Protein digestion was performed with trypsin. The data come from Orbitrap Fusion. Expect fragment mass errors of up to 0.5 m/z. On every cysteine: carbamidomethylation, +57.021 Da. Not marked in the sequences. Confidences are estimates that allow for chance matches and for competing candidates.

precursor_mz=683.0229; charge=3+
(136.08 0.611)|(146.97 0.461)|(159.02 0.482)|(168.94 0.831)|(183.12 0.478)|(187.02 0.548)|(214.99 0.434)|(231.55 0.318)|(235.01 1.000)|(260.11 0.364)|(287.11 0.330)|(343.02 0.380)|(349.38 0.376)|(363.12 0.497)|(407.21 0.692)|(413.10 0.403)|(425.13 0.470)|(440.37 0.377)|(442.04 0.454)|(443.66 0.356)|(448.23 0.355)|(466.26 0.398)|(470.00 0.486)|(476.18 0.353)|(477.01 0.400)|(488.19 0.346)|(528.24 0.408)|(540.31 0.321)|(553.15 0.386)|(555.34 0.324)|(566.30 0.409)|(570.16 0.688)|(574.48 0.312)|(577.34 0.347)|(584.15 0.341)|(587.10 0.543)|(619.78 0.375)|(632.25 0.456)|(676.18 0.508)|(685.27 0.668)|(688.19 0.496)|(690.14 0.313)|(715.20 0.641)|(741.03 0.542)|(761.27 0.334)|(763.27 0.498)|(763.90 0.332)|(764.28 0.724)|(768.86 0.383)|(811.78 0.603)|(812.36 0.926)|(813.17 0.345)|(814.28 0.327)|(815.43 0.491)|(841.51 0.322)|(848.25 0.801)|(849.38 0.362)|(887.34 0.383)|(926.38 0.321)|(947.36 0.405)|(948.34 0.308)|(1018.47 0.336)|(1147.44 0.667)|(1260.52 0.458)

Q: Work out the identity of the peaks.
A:
- y6, 848.25
- y3, 407.21
- y4, 570.16
- y5, 685.27
- y9, 1147.44
- imm Y, 136.08
- y13++, 811.78
- a2, 187.02
- y12++, 763.27
- b4, 425.13
- y1, 146.97
- y10, 1260.52
- b2, 214.99
- y7, 947.36
- y2, 260.11
- y6 M+1, 849.38
- y8, 1018.47
- y9++, 574.48
- y7 M+1, 948.34

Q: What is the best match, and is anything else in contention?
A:
- VDPLPHQLEAVYDYFLK	0.99